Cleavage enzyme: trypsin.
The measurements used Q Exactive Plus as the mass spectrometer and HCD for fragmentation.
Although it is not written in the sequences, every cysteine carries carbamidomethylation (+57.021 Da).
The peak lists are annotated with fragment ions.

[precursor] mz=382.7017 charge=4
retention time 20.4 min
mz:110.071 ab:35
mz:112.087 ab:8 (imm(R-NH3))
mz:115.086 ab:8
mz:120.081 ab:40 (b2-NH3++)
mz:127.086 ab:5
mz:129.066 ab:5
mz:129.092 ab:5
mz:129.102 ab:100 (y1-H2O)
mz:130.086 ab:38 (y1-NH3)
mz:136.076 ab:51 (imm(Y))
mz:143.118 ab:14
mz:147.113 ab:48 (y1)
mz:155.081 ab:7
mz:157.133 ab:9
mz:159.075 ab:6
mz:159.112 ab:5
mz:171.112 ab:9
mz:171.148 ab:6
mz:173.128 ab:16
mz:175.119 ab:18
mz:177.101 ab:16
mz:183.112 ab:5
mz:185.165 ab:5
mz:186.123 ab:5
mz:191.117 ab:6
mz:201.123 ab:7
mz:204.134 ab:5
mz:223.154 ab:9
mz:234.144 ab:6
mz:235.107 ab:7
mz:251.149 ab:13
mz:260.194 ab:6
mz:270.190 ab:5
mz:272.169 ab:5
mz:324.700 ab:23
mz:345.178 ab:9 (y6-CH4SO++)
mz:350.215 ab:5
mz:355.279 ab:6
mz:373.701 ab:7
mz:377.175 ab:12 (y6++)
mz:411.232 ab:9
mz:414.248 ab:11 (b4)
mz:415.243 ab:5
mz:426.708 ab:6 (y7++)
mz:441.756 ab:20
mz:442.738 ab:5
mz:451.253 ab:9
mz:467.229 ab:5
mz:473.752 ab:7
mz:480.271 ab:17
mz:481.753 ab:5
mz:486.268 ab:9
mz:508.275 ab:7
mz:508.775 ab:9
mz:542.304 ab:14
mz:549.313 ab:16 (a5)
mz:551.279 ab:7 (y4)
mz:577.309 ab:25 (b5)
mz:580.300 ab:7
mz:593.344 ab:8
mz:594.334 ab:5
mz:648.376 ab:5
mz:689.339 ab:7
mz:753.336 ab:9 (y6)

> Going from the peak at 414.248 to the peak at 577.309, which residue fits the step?
Taking the difference yields 163.061, in agreement with tyrosine (Y), residue mass 163.063.

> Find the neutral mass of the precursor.
1526.778 Da; that is (m/z − 1.00728) times 4.

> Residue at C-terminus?
The residue is lysine (K).

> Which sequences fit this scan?
VRTGYVVSDKM[Oxidation]Q[Deamidated]K [95%]

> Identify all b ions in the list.
b4 and b5.

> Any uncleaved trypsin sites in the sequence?
It contains 2, located after R2 and K10.

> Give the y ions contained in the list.
y1, y4, y6 and y7.